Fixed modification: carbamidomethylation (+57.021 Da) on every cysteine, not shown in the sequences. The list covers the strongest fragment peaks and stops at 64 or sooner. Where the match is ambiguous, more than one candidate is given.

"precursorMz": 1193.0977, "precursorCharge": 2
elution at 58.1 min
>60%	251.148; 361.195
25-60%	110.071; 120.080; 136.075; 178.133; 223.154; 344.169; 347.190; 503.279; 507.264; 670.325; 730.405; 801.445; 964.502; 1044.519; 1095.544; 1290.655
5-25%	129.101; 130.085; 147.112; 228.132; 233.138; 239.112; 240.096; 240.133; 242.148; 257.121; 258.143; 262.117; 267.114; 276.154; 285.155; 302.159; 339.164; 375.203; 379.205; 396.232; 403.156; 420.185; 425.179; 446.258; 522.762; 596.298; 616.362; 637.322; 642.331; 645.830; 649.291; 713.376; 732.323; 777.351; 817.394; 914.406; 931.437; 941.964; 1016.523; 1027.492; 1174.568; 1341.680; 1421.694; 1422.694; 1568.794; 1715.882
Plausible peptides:
1) HLQQYFNLFVMYANLGVAEK (confident, 99%)
Molecular formula: C112H165N27O29S; Theoretical neutral mass: 2384.1987 Da; Cleavages seen: 17 of 19; Measured neutral mass: 2384.181 Da
Peaks accounted for:
* 361.195 = b3-H2O
* 251.148 = b2
* 110.071 = immonium H
* 503.279 = y5
* 223.154 = a2
* 347.190 = y3
* 1095.544 = y10
* 1044.519 = b8
* 670.325 = b5
* 507.264 = b4
* 136.075 = immonium Y
* 730.405 = y7
* 801.445 = y8
* 1290.655 = b10
* 120.080 = immonium F
* 964.502 = y9
* 616.362 = y6
* 1341.680 = y12
* 931.437 = b7
* 258.143 = y2-H2O
* 129.101 = y1-H2O
* 817.394 = b6
* 379.205 = b3
* 645.830 = b10 2+
* 147.112 = y1
* 228.132 = NL internal
* 446.258 = y4
* 642.331 = a5
* 1422.694 = b11 isotope
* 1421.694 = b11
* 276.154 = y2
* 1027.492 = b8-NH3
* 233.138 = b2-H2O
* 130.085 = y1-NH3
* 914.406 = b7-NH3
* 1568.794 = y14
* 420.185 = QQY internal
* 242.148 = LQ internal
* 375.203 = FNL internal
* 1715.882 = y15
* 713.376 = y7-NH3
* 285.155 = NLG internal
* 257.121 = QQ internal
* 1174.568 = b9-NH3
* 262.117 = FN internal
* 941.964 = b15 2+
* 637.322 = b10-NH3 2+
* 1016.523 = a8
* 425.179 = YFN internal

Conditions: This one is from Homo sapiens. Proteolytic enzyme: trypsin. Fragmentation technique: HCD.